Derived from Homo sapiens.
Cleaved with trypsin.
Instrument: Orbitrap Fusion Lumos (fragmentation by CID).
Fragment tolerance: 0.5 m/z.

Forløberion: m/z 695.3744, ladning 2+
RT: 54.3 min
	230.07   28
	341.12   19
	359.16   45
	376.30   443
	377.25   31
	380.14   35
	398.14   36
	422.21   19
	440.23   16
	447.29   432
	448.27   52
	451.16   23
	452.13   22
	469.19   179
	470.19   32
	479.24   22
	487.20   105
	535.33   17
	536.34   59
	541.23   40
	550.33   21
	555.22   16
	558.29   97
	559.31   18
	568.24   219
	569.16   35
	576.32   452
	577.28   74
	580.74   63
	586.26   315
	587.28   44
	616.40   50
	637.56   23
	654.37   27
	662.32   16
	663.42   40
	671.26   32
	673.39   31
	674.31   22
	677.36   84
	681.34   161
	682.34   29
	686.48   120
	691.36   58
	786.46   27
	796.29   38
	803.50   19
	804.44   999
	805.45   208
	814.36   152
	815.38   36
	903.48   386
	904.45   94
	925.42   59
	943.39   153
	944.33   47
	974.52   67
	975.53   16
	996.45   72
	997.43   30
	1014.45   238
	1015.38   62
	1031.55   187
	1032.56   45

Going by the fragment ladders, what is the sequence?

Neutral mass 1388.734 Da (precursor m/z 695.3744, 2+).

With water plus a proton (19.018) as the starting point, the y ladder from the C-terminus reads:
y1 376.30: +357.28 = K(+229.16)
y2 447.29: +70.99 = A
y3 576.32: +129.03 = E
y4 691.36: +115.04 = D
y5 804.44: +113.08 = L/I
y6 903.48: +99.04 = V
y7 974.52: +71.04 = A
y8 1031.55: +57.03 = G
Step from the last y ion to MH+: 358.19 = a gap of unknown composition

From a start of one proton (1.007), the b ions read from the N-terminal end:
b(n) 230.07: +229.06 = possibly D + N, or Q + T
b(n) 359.16: +129.09 = E
b(n) 487.20: +128.04 = possibly Q, or A + G
b(n) 586.26: +99.06 = V
b(n) 814.36: +228.10 = possibly D + L/I, or E + V, or M + P, or N + N
b(n) 943.39: +129.03 = E
b(n) 1014.45: +71.06 = A
MH+ - H2O - last b ion: 357.28 = K(+229.16)

Combined: <229.06>EGAVLDEAK[TMT6plex]. These steps give only the mass of each gap. I and L are not distinguished.

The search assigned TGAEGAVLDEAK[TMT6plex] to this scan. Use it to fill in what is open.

229.06 = TGA (calculated 229.106)
Calculated mass 1388.735 Da; observed 1388.734 Da.

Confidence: confident
Peaks accounted for: y1 at 376.30, y2 at 447.29, y3 at 576.32, y4 at 691.36, y5 at 804.44, y6 at 903.48, y7 at 974.52, y8 at 1031.55, y10(2+) at 616.40, b3 at 230.07, b4 at 359.16, b6 at 487.20, b7 at 586.26, b9 at 814.36, b10 at 943.39, b11 at 1014.45, y4-H2O at 673.39, b4-H2O at 341.12, b5-H2O at 398.14, b6-H2O at 469.19, b7-H2O at 568.24, b8-H2O at 681.34, b9-H2O at 796.29, b10-H2O at 925.42, b11-H2O at 996.45, y3-H2O or a7 at 558.29, parent-H2O(2+) at 686.48, y1 13C at 377.25, y2 13C at 448.27, b6-H2O 13C at 470.19, b7-H2O 13C at 569.16, y3 13C at 577.28, b7 13C at 587.28, b8-H2O 13C at 682.34, y5 13C at 805.45, b9 13C at 815.38, y6 13C at 904.45, b10 13C at 944.33, y7 13C at 975.53, b11-H2O 13C at 997.43, b11 13C at 1015.38, y8 13C at 1032.56